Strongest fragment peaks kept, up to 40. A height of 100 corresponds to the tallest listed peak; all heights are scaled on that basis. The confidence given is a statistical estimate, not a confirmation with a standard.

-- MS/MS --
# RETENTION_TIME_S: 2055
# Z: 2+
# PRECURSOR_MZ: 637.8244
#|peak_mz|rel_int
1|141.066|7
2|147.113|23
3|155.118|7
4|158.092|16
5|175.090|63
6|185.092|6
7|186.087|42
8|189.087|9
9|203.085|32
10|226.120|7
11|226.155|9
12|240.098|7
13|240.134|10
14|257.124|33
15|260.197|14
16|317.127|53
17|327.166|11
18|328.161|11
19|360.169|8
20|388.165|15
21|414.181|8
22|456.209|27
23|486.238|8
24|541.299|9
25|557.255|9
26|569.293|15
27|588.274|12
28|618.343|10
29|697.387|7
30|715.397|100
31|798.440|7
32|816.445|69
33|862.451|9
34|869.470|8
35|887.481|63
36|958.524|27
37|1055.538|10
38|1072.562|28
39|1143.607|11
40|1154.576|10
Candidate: MANAATPTQEIK, very strong, 99%
Chemical formula: C53H91N15O19S
Explained intensity: 85%
Backbone bonds with an ion: 9 of 11
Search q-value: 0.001
Protein match: Sodium/calcium exchanger regulatory protein 1 (C4N147)
Position in protein: 33-44
Order not fixed by the main ion series: T8-E10
Annotated peaks: y1+ = 147.113, int(AN-CO) = 158.092, a2+ = 175.090, int(AN) = 186.087, b2+ = 203.085, int(ANA) = 257.124, y2+ = 260.197, b3+ = 317.127, int(PTQ) = 327.166, int(ANAA) = 328.161, a4+ = 360.169, b4+ = 388.165, int(PTQE) = 456.209, int(PTQEI) = 569.293, y5+ = 618.343, y6-H2O+ = 697.387, y6+ = 715.397, y7-H2O+ = 798.440, y7+ = 816.445, y8-H2O+ = 869.470, y8+ = 887.481, y9+ = 958.524, y10-NH3+ = 1055.538, y10+ = 1072.562, y11+ = 1143.607

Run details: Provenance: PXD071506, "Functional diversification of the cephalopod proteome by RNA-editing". Species in the dataset: Homo sapiens and Doryteuthis pealeii. The study examines how extensive ADAR-mediated RNA editing (protein recoding) in the squid Doryteuthis pealeii reshapes the proteome, covering protein abundance, stability, subcellular localization, post-translational modifications and enzyme activity. It uses multi-protease abundance proteomics, phosphoproteomics and solvent-shift assays, with follow-up functional work on edited variants of the E3 ligase MARCHF5. Peptides were produced with trypsin as the protease. Spectra from Orbitrap Exploris 480, fragmentation method HCD.